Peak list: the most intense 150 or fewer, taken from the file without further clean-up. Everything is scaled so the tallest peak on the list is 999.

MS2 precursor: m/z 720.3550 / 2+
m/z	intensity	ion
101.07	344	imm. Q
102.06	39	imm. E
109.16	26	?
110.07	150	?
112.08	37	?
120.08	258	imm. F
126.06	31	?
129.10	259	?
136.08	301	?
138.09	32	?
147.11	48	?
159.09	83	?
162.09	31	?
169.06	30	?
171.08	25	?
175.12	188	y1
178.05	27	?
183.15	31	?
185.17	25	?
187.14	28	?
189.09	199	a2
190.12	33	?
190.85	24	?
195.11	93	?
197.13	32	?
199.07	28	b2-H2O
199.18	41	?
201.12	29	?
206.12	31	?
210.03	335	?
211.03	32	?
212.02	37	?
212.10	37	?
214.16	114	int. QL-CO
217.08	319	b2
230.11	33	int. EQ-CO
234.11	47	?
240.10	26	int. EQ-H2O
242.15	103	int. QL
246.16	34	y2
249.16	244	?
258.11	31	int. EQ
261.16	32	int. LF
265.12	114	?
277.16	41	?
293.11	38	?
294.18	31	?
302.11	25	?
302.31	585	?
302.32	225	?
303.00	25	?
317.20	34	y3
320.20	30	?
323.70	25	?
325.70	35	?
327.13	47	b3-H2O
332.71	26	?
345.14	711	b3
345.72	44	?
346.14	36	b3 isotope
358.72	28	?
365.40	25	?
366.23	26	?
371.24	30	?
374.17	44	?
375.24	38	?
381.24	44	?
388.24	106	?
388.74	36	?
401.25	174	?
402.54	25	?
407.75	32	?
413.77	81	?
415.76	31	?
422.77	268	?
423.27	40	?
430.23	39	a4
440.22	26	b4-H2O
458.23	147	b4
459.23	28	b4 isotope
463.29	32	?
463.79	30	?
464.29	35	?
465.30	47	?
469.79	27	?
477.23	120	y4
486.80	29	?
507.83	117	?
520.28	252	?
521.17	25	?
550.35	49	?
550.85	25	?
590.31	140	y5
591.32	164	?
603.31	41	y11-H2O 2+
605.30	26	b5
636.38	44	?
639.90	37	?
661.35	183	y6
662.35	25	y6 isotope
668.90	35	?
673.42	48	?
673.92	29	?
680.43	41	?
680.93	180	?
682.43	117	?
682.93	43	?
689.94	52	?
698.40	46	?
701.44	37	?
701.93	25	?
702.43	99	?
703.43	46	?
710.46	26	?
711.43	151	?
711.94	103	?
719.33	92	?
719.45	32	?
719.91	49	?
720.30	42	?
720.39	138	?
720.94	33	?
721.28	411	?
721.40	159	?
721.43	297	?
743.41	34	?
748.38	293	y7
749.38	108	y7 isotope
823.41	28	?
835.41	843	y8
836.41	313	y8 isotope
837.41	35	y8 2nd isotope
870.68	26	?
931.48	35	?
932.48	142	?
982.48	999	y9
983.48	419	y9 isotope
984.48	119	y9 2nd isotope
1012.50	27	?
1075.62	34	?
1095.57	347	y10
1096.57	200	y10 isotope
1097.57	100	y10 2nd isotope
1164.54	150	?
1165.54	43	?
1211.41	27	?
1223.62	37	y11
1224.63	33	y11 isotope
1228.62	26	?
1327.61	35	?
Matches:
1) SEQLFSSALC(cam)AAR (99%)
Mods: carbamidomethylation on C10
Elemental formula: C60H98N18O21S
Calculated monoisotopic mass: 1438.6875 Da
Error: +5.5 ppm
Bond coverage: 11 of 12
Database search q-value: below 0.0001
Neutral mass: 1438.695 Da
Residues the ladder does not order: S1-E2

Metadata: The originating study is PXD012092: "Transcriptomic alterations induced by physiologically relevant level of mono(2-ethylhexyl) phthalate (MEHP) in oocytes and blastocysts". This one is from Bos taurus. Experimental condition: material: in vitro matured oocytes (pool of 200). Enzyme: trypsin. The spectra were recorded on Q Exactive.